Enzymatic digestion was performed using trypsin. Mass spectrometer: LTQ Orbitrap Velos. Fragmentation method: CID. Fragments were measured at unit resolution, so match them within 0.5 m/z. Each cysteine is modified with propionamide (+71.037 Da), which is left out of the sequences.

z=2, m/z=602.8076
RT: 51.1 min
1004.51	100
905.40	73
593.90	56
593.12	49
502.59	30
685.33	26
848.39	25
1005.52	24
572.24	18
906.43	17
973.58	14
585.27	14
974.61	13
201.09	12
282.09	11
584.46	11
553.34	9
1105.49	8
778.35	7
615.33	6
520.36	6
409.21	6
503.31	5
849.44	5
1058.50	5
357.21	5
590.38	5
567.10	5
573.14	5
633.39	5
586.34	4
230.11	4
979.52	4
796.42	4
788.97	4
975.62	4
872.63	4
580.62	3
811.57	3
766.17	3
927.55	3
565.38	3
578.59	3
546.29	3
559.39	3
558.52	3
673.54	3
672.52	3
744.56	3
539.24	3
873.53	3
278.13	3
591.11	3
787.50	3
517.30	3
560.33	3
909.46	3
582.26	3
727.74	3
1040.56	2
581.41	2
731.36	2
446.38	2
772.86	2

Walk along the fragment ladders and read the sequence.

In neutral form, the 2+ precursor at m/z 602.8076 has a mass of 1203.601 Da.

The y ions, taken from the C-terminus, build up from water plus a proton (19.018):
y2 278.13: +259.11 = possibly K/Q + M
y3 409.21: +131.08 = M
y4 572.24: +163.03 = Y
y5 685.33: +113.09 = L/I
y6 848.39: +163.06 = Y
y7 905.40: +57.01 = G
y8 1004.51: +99.11 = V
y9 1105.49: +100.98 = T
Intact peptide (MH+) less the final y ion: 99.12 = V

Start at 1.007 (a proton) and follow the b series from the N-terminus:
b2 201.09: +200.08 = possibly A + E, or L/I + S, or T + V
b ion 357.21: +156.12 = possibly R, or G + V
b ion 520.36: +163.15 = Y
b ion 633.39: +113.03 = L/I
b ion 796.42: +163.03 = Y
b ion 927.55: +131.13 = M
b ion 1058.50: +130.95 = M
What is left from the last b ion to MH+ less water: 128.10 = K/Q

For the matched peptide, VTVGYIYMMK, the calculated mass is 1203.603 Da. The steps do not tell L from I or K from Q, so the letters chosen there are not shown by the ladders.

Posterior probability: 99%
Annotation: b2 at 201.09, y2 at 278.13, b3-H2O at 282.09, b4 at 357.21, y3 at 409.21, y8(2+) at 502.59, b5 at 520.36, y9(2+) at 553.34, y4 at 572.24, y4 isotope at 573.14, parent-H2O(2+) at 593.90, b6-H2O at 615.33, b6 at 633.39, y5 at 685.33, b7-H2O at 778.35, b7 at 796.42, y6 at 848.39, y6 isotope at 849.44, y7 at 905.40, y7 isotope at 906.43, b8-H2O at 909.46, b8 at 927.55, y8 at 1004.51, y8 isotope at 1005.52, b9-H2O at 1040.56, b9 at 1058.50, y9 at 1105.49